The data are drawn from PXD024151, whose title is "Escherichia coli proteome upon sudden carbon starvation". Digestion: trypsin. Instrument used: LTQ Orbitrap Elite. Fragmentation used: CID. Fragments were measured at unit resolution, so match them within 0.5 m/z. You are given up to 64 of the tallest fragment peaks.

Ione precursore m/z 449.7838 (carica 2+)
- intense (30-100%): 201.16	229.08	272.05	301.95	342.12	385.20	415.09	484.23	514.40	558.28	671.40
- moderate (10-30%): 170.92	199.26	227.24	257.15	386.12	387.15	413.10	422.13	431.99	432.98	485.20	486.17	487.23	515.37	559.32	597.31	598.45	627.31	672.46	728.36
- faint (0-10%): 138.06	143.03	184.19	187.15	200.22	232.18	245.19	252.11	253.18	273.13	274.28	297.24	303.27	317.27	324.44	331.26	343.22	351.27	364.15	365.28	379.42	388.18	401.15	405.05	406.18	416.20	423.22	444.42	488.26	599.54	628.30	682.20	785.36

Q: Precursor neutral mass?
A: 897.553 Da; that is (m/z − 1.00728) times 2.

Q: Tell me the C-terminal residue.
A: R, that is, arginine.

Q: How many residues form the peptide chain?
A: Peptide length = 8 residues.

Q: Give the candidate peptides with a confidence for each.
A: IGMLVLPR (99%)

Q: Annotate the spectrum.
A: 143.03 (a2); 170.92 (b2); 272.05 (y2); 301.95 (b3); 385.20 (y3); 386.12 (y3 isotope); 387.15 (a4); 415.09 (b4); 416.20 (b4 isotope); 484.23 (y4); 485.20 (y4 isotope); 597.31 (y5); 598.45 (y5 isotope); 627.31 (b6); 628.30 (b6 isotope); 728.36 (y6); 785.36 (y7)

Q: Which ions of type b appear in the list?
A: b2, b3, b4 and b6.

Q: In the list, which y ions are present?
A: y2, y3, y4, y5, y6 and y7.

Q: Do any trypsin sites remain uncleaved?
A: None present.

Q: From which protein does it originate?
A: Probable lipid II flippase MurJ (murJ, P0AF17), residues 211 to 218.